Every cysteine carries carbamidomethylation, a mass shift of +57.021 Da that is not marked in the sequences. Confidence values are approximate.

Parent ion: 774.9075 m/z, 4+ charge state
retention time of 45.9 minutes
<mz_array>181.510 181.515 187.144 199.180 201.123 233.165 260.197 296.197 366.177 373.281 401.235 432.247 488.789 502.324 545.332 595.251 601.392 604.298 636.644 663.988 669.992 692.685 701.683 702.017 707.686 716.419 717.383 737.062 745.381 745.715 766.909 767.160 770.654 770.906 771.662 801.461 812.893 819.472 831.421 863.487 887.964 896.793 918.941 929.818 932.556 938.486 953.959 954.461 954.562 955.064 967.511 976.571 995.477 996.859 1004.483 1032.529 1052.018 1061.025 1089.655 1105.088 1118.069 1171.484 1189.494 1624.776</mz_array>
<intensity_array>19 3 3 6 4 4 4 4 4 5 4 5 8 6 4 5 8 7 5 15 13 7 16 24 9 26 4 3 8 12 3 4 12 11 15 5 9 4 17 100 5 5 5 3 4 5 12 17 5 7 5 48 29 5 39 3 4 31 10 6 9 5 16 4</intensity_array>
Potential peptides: {"IPSHMGYGDSGSPPKIPGGATLIFDVELIK": "fairly confident"}
Mods: none
Chemical formula: C141H222N34O42S
Precursor error: +0.2 ppm
Explained intensity: 67%
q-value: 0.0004
Taxon: Chlamydomonas reinhardtii
Neutral mass: 3095.601 Da
Residues whose order the peaks leave open: I1-S12, P13-I16, P17-A20, I29-K30
Fragment annotation:
y3++: 187.144
y2: 260.197
y3: 373.281
y7++: 432.247
y8++: 488.789
y4: 502.324
y9++: 545.332
b12++: 595.251
y5: 601.392
b21+++: 669.992
b22+++: 707.686
y6: 716.419
b23+++: 745.381
b23+++ 13C: 745.715
parent-NH3++++: 770.654
parent-NH3++++ 13C: 770.906
b16++: 812.893
y7: 863.487
b20++: 953.959
b20++ 13C: 954.461
y18++: 954.562
y18++ 13C: 955.064
y8: 976.571
b21-H2O++: 995.477
b21++: 1004.483
b22-H2O++: 1052.018
b22++: 1061.025
y9: 1089.655
b12-H2O: 1171.484
b12: 1189.494
b16: 1624.776

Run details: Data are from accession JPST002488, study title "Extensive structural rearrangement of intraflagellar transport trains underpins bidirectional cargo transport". Species of origin: Chlamydomonas reinhardtii. Recorded for this sample: strain: CC-4422 (dhc1b-3, mt+); genotype: dhc1b-3 temperature-sensitive dynein-2 heavy chain mutant; material: cilia; treatment: 34 °C for 10 hours, in situ DSSO cross-linking; medium: Tris-acetate-phosphate (TAP); extract: DSSO cross-linked peptides, size exclusion chromatography fraction; fraction: SEC A4. Proteins were digested with trypsin. The data come from Orbitrap Eclipse.